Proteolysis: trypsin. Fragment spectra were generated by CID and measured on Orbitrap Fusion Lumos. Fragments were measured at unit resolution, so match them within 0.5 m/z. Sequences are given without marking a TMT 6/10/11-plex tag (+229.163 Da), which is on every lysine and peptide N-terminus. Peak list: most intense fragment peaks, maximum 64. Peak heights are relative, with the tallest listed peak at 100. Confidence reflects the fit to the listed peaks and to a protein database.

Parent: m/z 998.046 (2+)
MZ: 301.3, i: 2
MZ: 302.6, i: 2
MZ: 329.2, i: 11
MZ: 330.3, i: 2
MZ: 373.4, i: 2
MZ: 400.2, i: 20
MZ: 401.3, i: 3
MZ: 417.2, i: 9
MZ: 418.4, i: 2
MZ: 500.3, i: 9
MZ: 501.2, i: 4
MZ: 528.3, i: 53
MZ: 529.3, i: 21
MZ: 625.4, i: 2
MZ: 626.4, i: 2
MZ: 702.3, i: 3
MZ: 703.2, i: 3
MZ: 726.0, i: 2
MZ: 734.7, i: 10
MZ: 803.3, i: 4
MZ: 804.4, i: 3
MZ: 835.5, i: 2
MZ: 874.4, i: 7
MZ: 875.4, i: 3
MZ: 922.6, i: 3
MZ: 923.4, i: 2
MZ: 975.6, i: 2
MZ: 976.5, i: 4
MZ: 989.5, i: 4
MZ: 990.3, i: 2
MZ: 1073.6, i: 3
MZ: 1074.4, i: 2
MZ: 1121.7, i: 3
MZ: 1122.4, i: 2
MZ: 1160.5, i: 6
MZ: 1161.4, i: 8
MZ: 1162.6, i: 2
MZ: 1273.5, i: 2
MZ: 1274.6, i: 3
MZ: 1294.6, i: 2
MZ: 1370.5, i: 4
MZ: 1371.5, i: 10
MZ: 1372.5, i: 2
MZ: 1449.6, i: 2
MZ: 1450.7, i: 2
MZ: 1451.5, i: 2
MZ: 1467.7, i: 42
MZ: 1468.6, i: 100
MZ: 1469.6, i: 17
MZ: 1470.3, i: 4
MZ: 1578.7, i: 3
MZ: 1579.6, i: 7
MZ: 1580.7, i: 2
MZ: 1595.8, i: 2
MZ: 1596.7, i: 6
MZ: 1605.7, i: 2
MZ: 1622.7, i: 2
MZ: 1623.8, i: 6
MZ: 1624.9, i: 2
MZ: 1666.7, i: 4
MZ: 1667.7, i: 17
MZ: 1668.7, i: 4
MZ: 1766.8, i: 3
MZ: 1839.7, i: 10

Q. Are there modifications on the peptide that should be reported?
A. No reportable modification.

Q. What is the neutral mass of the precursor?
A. 1994.077 Da, the result of (m/z minus 1.00728) times 2.

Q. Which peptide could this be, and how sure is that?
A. VAQPPLSAQATGSGQPTR
Certainty: almost certain, 99%

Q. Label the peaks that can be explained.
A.
301.3: a1
329.2: b1
400.2: b2
401.3: b2 iso1
500.3: a3
501.2: y4
528.3: b3
529.3: b3 iso1
702.3: y7
734.7: y15 2+
803.3: y8
804.4: y8 iso1
835.5: b6
874.4: y9
875.4: y9 iso1
922.6: b7
923.4: b7 iso1
976.5: b8-NH3
1073.6: y11
1074.4: y11 iso1
1121.7: b9
1160.5: y12
1370.5: y14
1449.6: y15-H2O
1467.7: y15
1578.7: y16-NH3
1595.8: y16
1605.7: b15-NH3
1666.7: y17

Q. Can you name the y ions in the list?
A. y4, y7, y8, y9, y11, y12, y14, y15, y16 and y17.

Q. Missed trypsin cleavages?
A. Missed cleavages: none.

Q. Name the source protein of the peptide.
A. E3 ubiquitin-protein ligase ZNF598 (ZNF598, Q86UK7), residues 516 to 533.

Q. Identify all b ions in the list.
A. b1, b2, b3, b6, b7 and b9.